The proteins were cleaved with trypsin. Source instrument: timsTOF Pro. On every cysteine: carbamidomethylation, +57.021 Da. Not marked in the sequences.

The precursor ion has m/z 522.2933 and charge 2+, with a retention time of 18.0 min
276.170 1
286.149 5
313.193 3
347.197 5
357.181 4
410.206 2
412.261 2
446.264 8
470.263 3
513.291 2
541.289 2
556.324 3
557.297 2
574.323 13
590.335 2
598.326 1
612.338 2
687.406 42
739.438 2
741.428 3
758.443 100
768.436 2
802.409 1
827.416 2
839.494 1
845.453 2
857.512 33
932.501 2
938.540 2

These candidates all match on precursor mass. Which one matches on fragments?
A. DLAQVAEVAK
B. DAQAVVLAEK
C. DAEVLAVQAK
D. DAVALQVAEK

Option D. Matched ions (b and y): 2 for A, 3 for B, 1 for C and 10 for D.

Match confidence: 99%
Peak annotations:
| m/z | ion |
|---|---|
| 347.197 | y3 |
| 357.181 | b4 |
| 412.261 | internal VALQ |
| 446.264 | y4 |
| 470.263 | b5 |
| 513.291 | precursor-H2O 2+ |
| 557.297 | y5-NH3 |
| 574.323 | y5 |
| 598.326 | b6 |
| 687.406 | y6 |
| 741.428 | y7-NH3 |
| 758.443 | y7 |
| 768.436 | b8 |
| 839.494 | y8-H2O |
| 857.512 | y8 |